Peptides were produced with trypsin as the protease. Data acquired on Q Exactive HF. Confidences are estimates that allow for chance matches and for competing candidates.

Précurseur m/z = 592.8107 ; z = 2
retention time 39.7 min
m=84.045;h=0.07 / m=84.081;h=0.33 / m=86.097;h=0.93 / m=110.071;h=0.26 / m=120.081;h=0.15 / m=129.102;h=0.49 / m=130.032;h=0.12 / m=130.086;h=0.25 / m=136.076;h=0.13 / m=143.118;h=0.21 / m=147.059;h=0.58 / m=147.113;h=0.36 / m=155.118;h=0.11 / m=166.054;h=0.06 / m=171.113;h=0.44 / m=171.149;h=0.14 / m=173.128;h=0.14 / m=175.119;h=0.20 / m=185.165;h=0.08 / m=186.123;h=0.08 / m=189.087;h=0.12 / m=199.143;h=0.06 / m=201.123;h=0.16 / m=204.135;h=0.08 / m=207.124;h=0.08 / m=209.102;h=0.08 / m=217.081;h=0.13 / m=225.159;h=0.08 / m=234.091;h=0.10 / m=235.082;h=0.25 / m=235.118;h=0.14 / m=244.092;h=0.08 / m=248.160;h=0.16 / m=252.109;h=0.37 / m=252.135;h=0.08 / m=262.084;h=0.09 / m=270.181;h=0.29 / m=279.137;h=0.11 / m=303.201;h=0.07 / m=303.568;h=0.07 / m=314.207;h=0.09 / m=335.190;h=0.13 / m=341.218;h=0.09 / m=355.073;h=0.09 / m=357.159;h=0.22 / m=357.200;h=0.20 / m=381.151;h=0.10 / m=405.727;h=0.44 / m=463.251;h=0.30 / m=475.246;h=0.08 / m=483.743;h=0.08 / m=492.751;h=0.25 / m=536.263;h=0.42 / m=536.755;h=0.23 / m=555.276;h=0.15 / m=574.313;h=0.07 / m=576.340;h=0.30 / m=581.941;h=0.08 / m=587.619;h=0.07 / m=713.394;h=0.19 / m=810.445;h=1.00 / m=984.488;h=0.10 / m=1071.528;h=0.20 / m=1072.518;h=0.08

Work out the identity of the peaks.
y8 at 810.445; imm(L/I) at 86.097; y1-H2O at 129.102; internal-LG at 171.113; y8^2+ at 405.727; y10^2+ at 536.263; y1 at 147.113; imm(K-NH3) at 84.081; y5 at 463.251; y6 at 576.340; imm(H) at 110.071; y1-NH3 at 130.086; y9^2+ at 492.751; b3-H2O at 357.159; internal-LG-CO at 143.118; y7^2+ at 357.200; y10 at 1071.528; y7 at 713.394; y2 at 248.160; b2 at 201.123; internal-PH at 235.118; a2 at 173.128; y3 at 335.190; internal-ST at 189.087; y9 at 984.488; internal-SC(+71.04)-CO at 234.091; internal-SC(+71.04) at 262.084; internal-PH-CO at 207.124; y9-H2O^2+ at 483.743

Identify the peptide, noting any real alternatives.
ISC(+71.04)PHLGASTK
Match confidence: almost certain, 99%

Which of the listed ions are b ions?
b2.

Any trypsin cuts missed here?
No missed sites.